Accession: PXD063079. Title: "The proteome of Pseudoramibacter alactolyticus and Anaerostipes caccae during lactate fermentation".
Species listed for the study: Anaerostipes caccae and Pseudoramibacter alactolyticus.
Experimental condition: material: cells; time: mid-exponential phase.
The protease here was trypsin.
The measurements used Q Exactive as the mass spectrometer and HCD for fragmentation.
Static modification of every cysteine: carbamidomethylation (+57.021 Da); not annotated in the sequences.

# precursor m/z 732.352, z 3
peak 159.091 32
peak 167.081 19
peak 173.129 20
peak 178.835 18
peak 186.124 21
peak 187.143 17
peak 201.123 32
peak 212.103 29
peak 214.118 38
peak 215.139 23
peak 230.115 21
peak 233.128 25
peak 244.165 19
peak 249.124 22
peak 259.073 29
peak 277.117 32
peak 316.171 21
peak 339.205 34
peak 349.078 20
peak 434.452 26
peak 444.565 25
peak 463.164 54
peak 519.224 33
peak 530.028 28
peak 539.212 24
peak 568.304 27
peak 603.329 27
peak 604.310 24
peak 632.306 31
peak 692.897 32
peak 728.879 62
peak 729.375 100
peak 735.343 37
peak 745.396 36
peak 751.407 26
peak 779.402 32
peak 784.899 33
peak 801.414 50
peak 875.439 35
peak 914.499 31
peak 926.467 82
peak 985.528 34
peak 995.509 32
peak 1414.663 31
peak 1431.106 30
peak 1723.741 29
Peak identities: y(2) +PK (244.165); y(7) (801.414); y(8) +I (914.499); y(9) +A (985.528); b(2) +(pyro)-QM(ox) (259.073); b(4) +FG (463.164); y(13)-18^2+ (729.375)
Possible peptides:
1. (pyro)-QM(ox)FGAEGYEVVAINDLTNPK, 0.90
PTMs: cyclisation to pyroglutamate on the N-terminus and oxidation on M2; Formula: C97H147N23O33S; Theoretical neutral mass: 2194.0252 Da; Explained intensity: 21%; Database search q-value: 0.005; Precursor neutral mass: 2194.034 Da; Order taken from the database: Q1-M2, F3-G4, A5-V11, N14-N18, P19-K20